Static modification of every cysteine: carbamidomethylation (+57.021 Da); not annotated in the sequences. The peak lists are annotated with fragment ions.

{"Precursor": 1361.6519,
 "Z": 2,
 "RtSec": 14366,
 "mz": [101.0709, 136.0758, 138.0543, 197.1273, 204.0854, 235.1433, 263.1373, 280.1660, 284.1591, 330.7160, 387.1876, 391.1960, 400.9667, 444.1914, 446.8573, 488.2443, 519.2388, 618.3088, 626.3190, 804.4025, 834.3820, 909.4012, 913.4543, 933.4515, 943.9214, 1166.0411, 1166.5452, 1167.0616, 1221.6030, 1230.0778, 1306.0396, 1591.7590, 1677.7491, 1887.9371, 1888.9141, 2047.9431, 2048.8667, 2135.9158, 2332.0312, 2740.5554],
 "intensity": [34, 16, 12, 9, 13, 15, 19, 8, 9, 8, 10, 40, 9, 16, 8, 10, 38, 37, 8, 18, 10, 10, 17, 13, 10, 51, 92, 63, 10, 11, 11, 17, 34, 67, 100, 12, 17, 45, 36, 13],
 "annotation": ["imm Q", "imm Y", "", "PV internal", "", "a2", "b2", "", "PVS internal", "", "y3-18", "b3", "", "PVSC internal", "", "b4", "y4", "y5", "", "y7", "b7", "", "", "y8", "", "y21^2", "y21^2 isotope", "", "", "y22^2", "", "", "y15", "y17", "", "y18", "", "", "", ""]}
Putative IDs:
* VYQPVSCPLSDLSENVESVVNEEK at M+1: 0.90
Modified residues: only the fixed ones | Formula: C116H185N29O44S | Source protein: Protein SCAF11 (SCAF11, Q99590) | Residues: 560-583 | Precursor neutral mass: 2721.289 Da (M+1 peak)

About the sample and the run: The sample was prepared from Homo sapiens. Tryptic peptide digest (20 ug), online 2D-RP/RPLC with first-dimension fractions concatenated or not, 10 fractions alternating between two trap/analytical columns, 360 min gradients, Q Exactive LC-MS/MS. Sample details: fraction: 04. The sample was digested using trypsin. Peptide fragmentation: HCD.